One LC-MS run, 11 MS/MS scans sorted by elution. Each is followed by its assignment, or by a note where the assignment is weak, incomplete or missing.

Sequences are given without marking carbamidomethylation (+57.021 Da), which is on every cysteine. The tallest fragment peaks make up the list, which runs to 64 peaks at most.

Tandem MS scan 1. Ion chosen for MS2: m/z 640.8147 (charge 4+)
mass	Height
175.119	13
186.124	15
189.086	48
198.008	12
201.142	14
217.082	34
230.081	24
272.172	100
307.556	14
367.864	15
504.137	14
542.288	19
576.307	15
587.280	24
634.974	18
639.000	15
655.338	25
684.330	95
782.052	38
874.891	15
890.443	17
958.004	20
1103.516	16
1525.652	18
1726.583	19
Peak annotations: 175.119 y1; 272.172 y2; 587.280 y5; 684.330 y6; 542.288 y10++; 655.338 y12++; 958.004 y18++; 639.000 y18+++; 782.052 y22+++; 217.082 b2; 874.891 b17++; 189.086 a2; 186.124 internal GK
Peptide candidates: {"SEN(+0.98)EGKPHGEGKPESLAKPEGEPR": "strong, 85%", "SENEGKPHGEGKPESLAKPEGEPR via the M+1 peak": "very weak, 5%"}

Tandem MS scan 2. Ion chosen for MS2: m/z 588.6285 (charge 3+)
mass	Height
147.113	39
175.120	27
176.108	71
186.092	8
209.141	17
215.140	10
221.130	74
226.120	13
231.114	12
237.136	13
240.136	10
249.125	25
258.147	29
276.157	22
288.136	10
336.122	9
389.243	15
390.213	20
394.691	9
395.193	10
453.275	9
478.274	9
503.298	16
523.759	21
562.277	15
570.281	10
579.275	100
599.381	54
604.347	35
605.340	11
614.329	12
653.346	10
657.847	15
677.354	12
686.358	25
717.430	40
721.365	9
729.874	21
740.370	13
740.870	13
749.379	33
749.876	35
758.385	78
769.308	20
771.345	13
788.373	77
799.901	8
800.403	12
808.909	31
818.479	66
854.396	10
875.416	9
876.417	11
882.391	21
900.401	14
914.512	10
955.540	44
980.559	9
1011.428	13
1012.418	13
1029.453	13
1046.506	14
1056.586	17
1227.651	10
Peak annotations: 175.120 y1; 562.277 y4; 788.373 y6; 394.691 y6++; 237.136 b2; 875.416 b8; 771.345 y6-NH3; 653.346 b6-H2O; 209.141 a2; 395.193 y6++ 13C; 876.417 b8 13C
Peptide candidates: {"HVLYGTM(+15.99)GVPEHSYR via the M+2 peak": "weak, 50%", "something else": "weak, 50%"}

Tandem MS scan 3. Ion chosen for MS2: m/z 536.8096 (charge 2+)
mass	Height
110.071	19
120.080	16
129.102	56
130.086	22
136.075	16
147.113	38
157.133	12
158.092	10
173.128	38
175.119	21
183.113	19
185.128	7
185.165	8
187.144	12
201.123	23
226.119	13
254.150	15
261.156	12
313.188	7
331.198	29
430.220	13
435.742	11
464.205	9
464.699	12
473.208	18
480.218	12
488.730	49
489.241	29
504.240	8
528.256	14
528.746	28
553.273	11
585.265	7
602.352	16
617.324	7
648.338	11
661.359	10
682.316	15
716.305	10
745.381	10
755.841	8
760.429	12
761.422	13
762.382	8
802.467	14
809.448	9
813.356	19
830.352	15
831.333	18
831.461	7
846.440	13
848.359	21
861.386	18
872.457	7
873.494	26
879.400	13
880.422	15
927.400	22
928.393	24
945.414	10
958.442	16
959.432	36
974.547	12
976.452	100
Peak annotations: -
Peptide candidates: none found

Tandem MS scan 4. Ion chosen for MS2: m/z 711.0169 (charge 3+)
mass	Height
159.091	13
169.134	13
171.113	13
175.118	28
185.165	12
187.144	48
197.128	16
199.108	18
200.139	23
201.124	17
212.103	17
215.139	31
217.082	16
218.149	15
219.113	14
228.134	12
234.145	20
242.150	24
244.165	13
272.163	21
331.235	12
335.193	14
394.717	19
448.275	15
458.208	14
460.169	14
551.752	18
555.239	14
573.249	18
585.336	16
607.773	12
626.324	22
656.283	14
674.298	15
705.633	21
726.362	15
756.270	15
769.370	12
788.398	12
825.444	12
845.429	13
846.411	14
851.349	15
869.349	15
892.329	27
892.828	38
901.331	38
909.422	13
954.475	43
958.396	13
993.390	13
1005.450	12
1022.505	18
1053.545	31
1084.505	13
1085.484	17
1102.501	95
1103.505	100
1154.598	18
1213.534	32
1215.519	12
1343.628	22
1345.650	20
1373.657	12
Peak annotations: 234.145 y2; 448.275 y4; 585.336 y5; 845.429 y7; 1005.450 y8; 1102.501 y9; 551.752 y9++; 1343.628 y11; 215.139 b2; 674.298 b7; 1084.505 y9-H2O; 1085.484 y9-NH3; 1213.534 y10-NH3; 197.128 b2-H2O; 656.283 b7-H2O; 769.370 b8-H2O; 187.144 a2; 272.163 internal TGI; 1103.505 y9 13C
Peptide candidates: {"LTDGETGIIQPCMEHTLSK via the M+1 peak": "very strong, 98%"}

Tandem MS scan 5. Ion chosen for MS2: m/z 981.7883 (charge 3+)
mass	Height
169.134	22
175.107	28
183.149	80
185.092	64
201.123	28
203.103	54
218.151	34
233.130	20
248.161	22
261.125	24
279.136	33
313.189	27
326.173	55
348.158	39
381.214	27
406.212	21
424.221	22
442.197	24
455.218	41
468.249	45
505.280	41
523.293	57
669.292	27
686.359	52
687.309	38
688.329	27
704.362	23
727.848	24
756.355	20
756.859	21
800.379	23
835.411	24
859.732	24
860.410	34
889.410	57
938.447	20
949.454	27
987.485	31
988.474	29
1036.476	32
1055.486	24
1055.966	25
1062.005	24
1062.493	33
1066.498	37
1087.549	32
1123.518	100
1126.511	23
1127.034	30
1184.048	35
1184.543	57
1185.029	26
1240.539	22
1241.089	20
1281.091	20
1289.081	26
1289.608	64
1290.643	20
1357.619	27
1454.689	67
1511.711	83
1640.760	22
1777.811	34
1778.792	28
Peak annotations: 218.151 y2; 381.214 y3; 468.249 y4; 688.329 y6; 835.411 y7; 949.454 y8; 1036.476 y9; 1123.518 y10; 1357.619 y12; 1454.689 y13; 727.848 y13++; 1511.711 y14; 756.355 y14++; 1640.760 y15; 1777.811 y16; 889.410 y16++; 1062.005 y19++; 1126.511 y20++; 1184.048 y21++; 1240.539 y22++; 1289.081 y23++; 859.732 y23+++; 203.103 b2; 201.123 y2-NH3; 185.092 b2-H2O; 348.158 b3-H2O; 988.474 b18-H2O++; 175.107 a2; 233.130 internal YP-CO; 261.125 internal YP; 326.173 internal PID; 455.218 internal PIDE; 687.309 internal PIDETM; 756.859 y14++ 13C; 1184.543 y21++ 13C
Peptide candidates: {"TTYPIDETMIHEGPPHSSNFGYSYAK via the M+1 peak": "very strong, 99%"}

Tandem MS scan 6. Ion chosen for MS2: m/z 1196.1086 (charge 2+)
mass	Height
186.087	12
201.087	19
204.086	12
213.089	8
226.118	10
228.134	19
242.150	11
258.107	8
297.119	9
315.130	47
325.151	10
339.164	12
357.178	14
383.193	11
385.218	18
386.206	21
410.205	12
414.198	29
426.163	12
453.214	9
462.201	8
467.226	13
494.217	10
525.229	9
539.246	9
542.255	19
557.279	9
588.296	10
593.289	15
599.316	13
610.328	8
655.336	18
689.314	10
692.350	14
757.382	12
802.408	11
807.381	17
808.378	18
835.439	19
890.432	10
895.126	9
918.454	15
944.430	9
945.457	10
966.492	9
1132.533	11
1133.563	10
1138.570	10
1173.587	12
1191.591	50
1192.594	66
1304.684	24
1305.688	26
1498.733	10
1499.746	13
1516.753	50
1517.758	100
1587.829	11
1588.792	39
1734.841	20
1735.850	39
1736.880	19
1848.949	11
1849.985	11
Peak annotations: 385.218 y3; 599.316 y5; 835.439 y7; 966.492 y8; 1191.591 y10; 1304.684 y11; 1516.753 y13; 1734.841 y15; 186.087 b3; 315.130 b4; 414.198 b5; 542.255 b6; 655.336 b7; 802.408 b8; 1173.587 y10-H2O; 1498.733 y13-H2O; 1499.746 y13-NH3; 297.119 b4-H2O; 525.229 b6-NH3; 386.206 a5; 258.107 internal GAE; 339.164 internal EVQ-H2O; 357.178 internal EVQ; 494.217 internal PQMH; 593.289 internal PQMHV; 692.350 internal PQMHVV; 1192.594 y10 13C; 1305.688 y11 13C; 1517.758 y13 13C; 1735.850 y15 13C
Peptide candidates: {"GGAEVQIFAPDIPQMHVVDHTK via the M+2 peak": "very strong, 99%"}

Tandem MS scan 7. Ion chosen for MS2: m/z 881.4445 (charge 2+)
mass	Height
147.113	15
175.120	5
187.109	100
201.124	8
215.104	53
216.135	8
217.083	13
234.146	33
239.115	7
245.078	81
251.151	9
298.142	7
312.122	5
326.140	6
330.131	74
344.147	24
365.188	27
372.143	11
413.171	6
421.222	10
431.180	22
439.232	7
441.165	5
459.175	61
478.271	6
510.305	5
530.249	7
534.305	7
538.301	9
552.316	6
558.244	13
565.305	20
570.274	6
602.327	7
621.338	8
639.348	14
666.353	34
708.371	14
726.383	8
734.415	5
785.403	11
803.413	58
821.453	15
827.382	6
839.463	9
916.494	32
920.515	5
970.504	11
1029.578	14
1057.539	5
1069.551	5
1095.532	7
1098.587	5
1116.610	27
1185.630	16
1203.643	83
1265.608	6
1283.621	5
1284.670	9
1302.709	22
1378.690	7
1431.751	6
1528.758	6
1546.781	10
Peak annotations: 147.113 y1; 234.146 y2; 365.188 y3; 478.271 y4; 565.305 y5; 666.353 y6; 803.413 y7; 916.494 y8; 1029.578 y9; 1116.610 y10; 1203.643 y11; 602.327 y11++; 1302.709 y12; 1431.751 y13; 1546.781 y14; 215.104 b2; 330.131 b3; 459.175 b4; 558.244 b5; 1095.532 b10; 1283.621 b12; 216.135 y2-H2O; 785.403 y7-H2O; 1185.630 y11-H2O; 312.122 b3-H2O; 441.165 b4-H2O; 827.382 b8-H2O; 1265.608 b12-H2O; 1378.690 b13-H2O; 187.109 a2; 431.180 a4; 530.249 a5; 201.124 internal SL; 217.083 internal DE-CO; 239.115 internal HT; 245.078 internal DE; 251.151 internal LH; 344.147 internal VDE; 439.232 internal LHTS
Peptide candidates: {"DVDEVSSLLHTSIMSK via the M+1 peak": "very strong, 99%"}

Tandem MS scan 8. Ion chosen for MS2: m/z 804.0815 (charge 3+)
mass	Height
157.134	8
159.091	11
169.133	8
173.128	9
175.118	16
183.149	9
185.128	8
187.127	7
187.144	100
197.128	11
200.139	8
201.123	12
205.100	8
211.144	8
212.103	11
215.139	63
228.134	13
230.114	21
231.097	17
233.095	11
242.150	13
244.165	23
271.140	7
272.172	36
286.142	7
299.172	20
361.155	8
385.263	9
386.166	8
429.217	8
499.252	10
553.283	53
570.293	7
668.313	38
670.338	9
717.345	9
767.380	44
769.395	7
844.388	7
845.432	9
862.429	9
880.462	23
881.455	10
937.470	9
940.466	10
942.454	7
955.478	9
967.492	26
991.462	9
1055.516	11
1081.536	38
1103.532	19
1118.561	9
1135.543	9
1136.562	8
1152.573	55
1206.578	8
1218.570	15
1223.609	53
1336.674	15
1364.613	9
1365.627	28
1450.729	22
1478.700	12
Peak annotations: 175.118 y1; 272.172 y2; 553.283 y5; 668.313 y6; 767.380 y7; 880.462 y8; 967.492 y9; 1081.536 y10; 1152.573 y11; 1223.609 y12; 1450.729 y14; 215.139 b2; 1135.543 y11-NH3; 1206.578 y12-NH3; 197.128 b2-H2O; 429.217 b4-H2O; 942.454 b9-NH3; 1055.516 b10-H2O; 187.144 a2; 157.134 internal LA-CO; 173.128 internal SL-CO; 185.128 internal LA; 200.139 internal NL-CO; 201.123 internal SL; 205.100 internal MT-CO; 212.103 internal TQ-H2O; 228.134 internal NL; 230.114 internal TQ; 233.095 internal MT; 242.150 internal QI; 271.140 internal GVN; 286.142 internal IDG; 299.172 internal NLA; 361.155 internal MTQ; 386.166 internal DGVN
Peptide candidates: {"TLMTQIDGVNLAANSLVDSGHPR via the M+1 peak": "very strong, 99%"}

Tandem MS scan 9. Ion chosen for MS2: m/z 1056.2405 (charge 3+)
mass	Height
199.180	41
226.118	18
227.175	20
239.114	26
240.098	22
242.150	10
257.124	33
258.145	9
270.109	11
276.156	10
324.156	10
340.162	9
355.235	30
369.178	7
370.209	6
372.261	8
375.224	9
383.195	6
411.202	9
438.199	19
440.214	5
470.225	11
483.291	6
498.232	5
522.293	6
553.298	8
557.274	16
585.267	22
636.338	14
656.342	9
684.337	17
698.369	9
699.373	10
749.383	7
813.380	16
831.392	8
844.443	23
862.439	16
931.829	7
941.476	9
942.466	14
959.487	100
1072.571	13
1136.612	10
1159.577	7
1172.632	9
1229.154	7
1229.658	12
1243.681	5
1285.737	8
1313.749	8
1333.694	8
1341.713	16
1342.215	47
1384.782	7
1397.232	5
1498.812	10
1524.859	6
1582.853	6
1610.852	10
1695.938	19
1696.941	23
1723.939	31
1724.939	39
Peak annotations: 276.156 y2; 375.224 y3; 522.293 y4; 636.338 y5; 383.195 y6++; 862.439 y7; 959.487 y8; 1072.571 y9; 1136.612 y20++; 1229.154 y22++; 1341.713 y24++; 227.175 b2; 355.235 b3; 483.291 b4; 258.145 y2-H2O; 941.476 y8-H2O; 942.466 y8-NH3; 1397.232 y25-NH3++; 199.180 a2; 1582.853 precursor++; 242.150 internal ALG; 324.156 internal PPE; 340.162 internal PQN; 370.209 internal IQQ; 411.202 internal PQNA; 438.199 internal PPEN; 498.232 internal PQNAS; 585.267 internal PPENF; 684.337 internal PPENFV; 1229.658 y22++ 13C; 1342.215 y24++ 13C
Peptide candidates: {"LIQQPQNASMFINRPALGILPPENFVEK via the M+2 peak": "strong, 85%", "something else": "very weak, 15%"}

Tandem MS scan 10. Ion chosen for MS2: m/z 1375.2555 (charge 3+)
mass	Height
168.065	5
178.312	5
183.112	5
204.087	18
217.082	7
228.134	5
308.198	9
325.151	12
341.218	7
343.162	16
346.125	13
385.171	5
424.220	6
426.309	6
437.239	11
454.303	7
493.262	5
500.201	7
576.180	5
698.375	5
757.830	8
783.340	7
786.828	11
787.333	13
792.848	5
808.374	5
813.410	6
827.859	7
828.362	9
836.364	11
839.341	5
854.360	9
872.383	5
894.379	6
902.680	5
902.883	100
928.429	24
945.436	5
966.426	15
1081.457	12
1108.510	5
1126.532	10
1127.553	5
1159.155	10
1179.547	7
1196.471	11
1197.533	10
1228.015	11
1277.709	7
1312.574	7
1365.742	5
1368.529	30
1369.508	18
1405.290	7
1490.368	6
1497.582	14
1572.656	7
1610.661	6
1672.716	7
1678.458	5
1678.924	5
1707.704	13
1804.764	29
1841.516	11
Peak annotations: 966.426 y8; 1081.457 y9; 1196.471 y10; 1368.529 y12; 1497.582 y13; 1610.661 y14; 1707.704 y15; 854.360 y15++; 1804.764 y16; 902.883 y16++; 341.218 b4; 454.303 b5; 698.375 b7; 813.410 b8; 928.429 b9; 1126.532 b11; 1672.716 b17; 894.379 y16-NH3++; 1108.510 b11-H2O; 1179.547 b12-H2O; 426.309 a5; 217.082 internal SE; 228.134 internal GLG; 308.198 internal PPL; 346.125 internal SEE; 385.171 internal DPTA; 437.239 internal PPLE; 500.201 internal PTADD
Peptide candidates: {"LGLGIDEDDPTADDSSAAVSEEMPPLEGDDDTSRMEEVD via the M+1 peak": "strong, 90%"}

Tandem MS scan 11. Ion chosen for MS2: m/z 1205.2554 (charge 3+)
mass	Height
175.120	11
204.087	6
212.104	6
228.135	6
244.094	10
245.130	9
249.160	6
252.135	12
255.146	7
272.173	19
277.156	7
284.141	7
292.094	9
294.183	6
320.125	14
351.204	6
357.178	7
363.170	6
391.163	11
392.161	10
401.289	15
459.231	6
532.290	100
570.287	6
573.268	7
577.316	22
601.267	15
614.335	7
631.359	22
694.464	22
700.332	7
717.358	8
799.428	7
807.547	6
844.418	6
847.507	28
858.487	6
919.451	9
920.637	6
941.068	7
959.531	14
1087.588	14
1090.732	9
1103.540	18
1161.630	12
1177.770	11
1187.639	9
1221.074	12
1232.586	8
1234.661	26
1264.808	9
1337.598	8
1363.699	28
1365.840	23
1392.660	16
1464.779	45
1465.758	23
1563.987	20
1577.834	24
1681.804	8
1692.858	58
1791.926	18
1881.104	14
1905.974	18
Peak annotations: 175.120 y1; 614.335 y5; 844.418 y14++; 1103.540 y9-H2O; 1232.586 y10-NH3
Peptide candidates: {"DHLPPPEEEPLILMCGPPPMIQYACLPNLDR via the M+1 peak": "weak, 40%", "ELLAAGLM(+15.99)MDLEETSHSLIRDNEGKPTSGPETR": "very weak, 15%", "something else": "weak, 45%"}

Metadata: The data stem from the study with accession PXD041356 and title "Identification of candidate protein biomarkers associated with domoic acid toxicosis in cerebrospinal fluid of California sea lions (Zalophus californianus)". Derived from Zalophus californianus. Sample details: material: cerebrospinal fluid; setting: stranded animals in rehabilitation, collected post-mortem. The enzyme used for digestion was trypsin. The mass spectrometer used for acquisition was Orbitrap Fusion Lumos.